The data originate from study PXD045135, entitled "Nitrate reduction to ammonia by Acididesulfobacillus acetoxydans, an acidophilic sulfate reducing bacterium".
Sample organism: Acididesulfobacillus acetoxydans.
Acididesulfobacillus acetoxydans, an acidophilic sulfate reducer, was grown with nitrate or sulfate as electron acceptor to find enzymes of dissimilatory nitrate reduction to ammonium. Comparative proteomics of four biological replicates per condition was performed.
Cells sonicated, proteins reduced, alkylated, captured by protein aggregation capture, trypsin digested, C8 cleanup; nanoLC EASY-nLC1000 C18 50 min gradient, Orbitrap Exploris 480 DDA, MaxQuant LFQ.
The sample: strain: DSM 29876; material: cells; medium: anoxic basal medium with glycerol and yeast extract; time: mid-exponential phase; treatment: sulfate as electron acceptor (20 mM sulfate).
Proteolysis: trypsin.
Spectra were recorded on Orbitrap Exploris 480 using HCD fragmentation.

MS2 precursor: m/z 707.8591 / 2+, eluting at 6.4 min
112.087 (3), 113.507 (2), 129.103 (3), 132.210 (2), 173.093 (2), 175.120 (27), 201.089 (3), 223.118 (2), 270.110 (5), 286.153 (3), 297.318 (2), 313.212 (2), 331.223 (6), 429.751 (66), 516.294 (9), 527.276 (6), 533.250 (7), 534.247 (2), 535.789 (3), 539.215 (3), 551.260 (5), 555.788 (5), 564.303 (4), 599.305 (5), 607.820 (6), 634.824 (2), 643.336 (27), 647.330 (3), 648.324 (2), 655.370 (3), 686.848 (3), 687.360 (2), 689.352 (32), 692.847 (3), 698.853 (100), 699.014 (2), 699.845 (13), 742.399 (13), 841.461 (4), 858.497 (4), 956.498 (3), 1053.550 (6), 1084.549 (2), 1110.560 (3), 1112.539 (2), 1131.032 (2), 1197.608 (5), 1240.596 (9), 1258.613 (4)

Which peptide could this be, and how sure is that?
  EASGPDVSRGGVQR | high

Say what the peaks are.
175.120 -> y1 +R | 516.294 -> y5 | 858.497 -> y8 +VSR | 429.751 -> y8^2+ | 535.789 -> y10^2+ +PD | 564.303 -> y11^2+ +G | 607.820 -> y12^2+ +S | 643.336 -> y13^2+ +A | 201.089 -> b2 +EA | 1112.539 -> b12 | 1240.596 -> b13 +Q | 286.153 -> y2-NH3 | 655.370 -> y6-NH3 | 742.399 -> y7-NH3 | 841.461 -> y8-NH3 | 956.498 -> y9-NH3 | 1053.550 -> y10-NH3 | 527.276 -> y10-NH3^2+ | 1110.560 -> y11-NH3 | 555.788 -> y11-NH3^2+ | 1197.608 -> y12-NH3 | 599.305 -> y12-NH3^2+ | 634.824 -> y13-NH3^2+ | 270.110 -> b3-H2O | 539.215 -> b6-H2O | 173.093 -> a2 | 1084.549 -> a12 | 698.853 -> precursor-H2O^2+ | 112.087 -> immonium R-NH3

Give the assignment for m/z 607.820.
mz=607.820; ion=y12^2+; description=the last 12 residues (SGPDVSRGGVQR), charge 2+

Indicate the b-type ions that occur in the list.
b2, b12 and b13.